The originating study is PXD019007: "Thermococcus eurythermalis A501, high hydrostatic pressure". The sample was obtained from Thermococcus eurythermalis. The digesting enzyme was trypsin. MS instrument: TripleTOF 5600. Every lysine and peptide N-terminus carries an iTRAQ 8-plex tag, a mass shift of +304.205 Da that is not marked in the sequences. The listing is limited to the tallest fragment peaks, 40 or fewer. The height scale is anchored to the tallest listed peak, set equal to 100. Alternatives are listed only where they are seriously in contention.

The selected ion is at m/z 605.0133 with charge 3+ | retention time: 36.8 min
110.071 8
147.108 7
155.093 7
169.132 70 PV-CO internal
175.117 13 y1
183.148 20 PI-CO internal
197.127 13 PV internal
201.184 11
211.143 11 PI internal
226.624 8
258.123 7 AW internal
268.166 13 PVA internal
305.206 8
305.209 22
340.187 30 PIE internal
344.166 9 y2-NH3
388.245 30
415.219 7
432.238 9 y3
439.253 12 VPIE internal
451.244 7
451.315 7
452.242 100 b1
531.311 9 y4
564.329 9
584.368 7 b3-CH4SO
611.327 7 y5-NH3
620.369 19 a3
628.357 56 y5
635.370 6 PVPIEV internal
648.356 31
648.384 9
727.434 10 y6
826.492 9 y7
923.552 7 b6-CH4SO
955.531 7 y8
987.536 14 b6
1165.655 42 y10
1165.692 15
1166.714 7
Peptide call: M(+15.99)PVPIEVVPVAWR
Est. probability: 99%
PTMs: oxidation on M1 | Mass error: -5.2 ppm | Source protein: Ribose-5-phosphate isomerase A (rpiA, A0A097QTR7) | Position in protein: 134-146 | Species: Thermococcus eurythermalis | Observed mass: 1812.018 Da